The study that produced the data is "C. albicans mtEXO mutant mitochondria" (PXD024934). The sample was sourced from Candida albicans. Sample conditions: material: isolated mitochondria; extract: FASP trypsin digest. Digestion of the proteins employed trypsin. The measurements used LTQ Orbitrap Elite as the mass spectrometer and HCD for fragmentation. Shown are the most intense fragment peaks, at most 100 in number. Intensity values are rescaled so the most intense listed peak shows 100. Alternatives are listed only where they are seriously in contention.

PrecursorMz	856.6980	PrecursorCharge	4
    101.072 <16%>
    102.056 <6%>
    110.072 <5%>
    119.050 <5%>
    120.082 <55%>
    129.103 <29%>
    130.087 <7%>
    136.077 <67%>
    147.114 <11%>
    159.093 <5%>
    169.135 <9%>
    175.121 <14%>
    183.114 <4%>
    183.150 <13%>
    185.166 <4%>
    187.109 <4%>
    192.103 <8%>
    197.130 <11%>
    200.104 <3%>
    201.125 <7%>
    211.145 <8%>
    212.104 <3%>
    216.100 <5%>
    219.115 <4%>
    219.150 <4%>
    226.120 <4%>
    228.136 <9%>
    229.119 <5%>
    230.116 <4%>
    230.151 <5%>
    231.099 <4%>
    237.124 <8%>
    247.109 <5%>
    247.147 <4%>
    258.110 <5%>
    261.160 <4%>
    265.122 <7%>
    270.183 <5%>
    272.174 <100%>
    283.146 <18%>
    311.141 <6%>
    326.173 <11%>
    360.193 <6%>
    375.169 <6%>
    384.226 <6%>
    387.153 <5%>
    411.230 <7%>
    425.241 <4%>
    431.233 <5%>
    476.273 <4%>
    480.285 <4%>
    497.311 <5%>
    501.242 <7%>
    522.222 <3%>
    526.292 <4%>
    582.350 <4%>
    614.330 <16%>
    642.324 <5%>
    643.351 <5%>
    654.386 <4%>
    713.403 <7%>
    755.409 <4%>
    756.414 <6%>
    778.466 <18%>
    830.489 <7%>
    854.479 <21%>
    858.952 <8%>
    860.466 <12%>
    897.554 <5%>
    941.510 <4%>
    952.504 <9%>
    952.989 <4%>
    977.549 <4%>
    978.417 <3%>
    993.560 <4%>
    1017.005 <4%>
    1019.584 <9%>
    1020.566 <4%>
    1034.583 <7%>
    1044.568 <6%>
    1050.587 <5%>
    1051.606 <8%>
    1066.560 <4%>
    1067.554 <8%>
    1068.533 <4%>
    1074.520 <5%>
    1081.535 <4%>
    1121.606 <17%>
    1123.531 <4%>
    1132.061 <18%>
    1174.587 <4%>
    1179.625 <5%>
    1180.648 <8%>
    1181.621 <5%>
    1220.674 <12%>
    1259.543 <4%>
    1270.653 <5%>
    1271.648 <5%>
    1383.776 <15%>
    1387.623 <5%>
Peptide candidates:
1. YTQEEFDKFAQPIDVTKPIEAIFVLNDPR (prob. 90%)
Modifications: none; Molecular formula: C158H239N37O48; Theoretical neutral mass: 3422.7398 Da; Mass error: +6.7 ppm; Bond coverage: 12 of 28; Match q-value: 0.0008; Precursor neutral mass: 3422.763 Da; Order not fixed by the main ion series: Y1-T2, Q3-E4, E5-A10, P12-K17, P18-E20, A21-I22, N26-D27
Marked peaks:
mz,ion
101.072,imm Q
102.056,imm E
120.082,imm F
136.077,imm Y
175.121,y1
237.124,a2
247.109,b2-H2O
265.122,b2
272.174,y2
326.173,int(PID)
375.169,b3-H2O
387.153,int(QEE)
411.230,int(PIEA)
425.241,int(PIDV)
501.242,y4
522.222,b4
526.292,int(PIDVT)
614.330,y5
654.386,int(PIDVTK)
713.403,y6
860.466,y7
1044.568,y9
1259.543,b10
1383.776,y12
1387.623,b11